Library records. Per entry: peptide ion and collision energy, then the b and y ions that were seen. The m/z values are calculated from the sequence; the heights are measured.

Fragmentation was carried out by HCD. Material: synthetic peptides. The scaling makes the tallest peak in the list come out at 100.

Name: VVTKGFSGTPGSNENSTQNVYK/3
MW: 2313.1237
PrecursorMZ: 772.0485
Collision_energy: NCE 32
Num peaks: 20
147.11 43 y1+
199.14 49 b2+
300.19 7 b3+
310.18 97 y2+
409.24 18 y3+
523.29 39 y4+
632.38 15 b6+
651.35 34 y5+
681.34 11 b14++
719.33 100 y13++
752.39 35 y6+
776.43 19 b8+
839.43 56 y7+
877.48 71 b9+
953.47 78 y8+
1082.51 32 y9+
1196.55 15 y10+
1283.59 10 y11+
1340.61 22 y12+
1437.66 14 y13+

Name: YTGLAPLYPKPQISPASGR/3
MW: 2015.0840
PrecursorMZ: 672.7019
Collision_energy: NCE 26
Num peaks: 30
175.12 1 y1+
232.14 1 y2+
244.13 1 y5++
265.12 8 b2+
287.65 1 y6++
319.17 1 y3+
322.14 5 b3+
435.22 5 b4+
456.75 3 y9++
487.26 1 y5+
506.26 10 b5+
520.80 1 y10++
569.32 10 y11++
574.29 2 y6+
603.31 1 b6+
650.85 8 y12++
687.38 1 y7+
707.40 3 y13++
716.40 1 b7+
755.92 100 y14++
791.44 32 y15++
815.44 1 y8+
847.98 3 y16++
876.49 26 y17++
879.46 1 b8+
912.49 6 y9+
927.02 4 y18++
1040.58 1 y10+
1137.64 6 y11+
1300.70 1 y12+

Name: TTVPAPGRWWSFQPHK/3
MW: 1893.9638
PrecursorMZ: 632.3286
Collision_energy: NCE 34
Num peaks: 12
147.11 48 y1+
203.10 29 b2+
381.22 45 y3+
620.32 7 b11++
624.34 11 b7+
636.33 5 y9++
713.36 65 y11++
743.38 7 y6+
748.88 16 y12++
797.41 100 y13++
846.94 6 y14++
1425.72 6 y11+

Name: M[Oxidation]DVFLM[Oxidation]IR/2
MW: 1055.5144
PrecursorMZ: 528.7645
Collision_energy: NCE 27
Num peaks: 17
175.12 7 y1+
263.07 53 b2+
274.66 1 y4++
288.20 8 y2+
348.20 4 y5++
362.14 64 b3+
397.73 2 y6++
435.24 21 y3+
455.25 1 y7++
509.21 5 b4+
548.32 41 y4+
622.29 2 b5+
695.39 100 y5+
769.33 1 b6+
794.46 31 y6+
882.41 1 b7+
909.49 11 y7+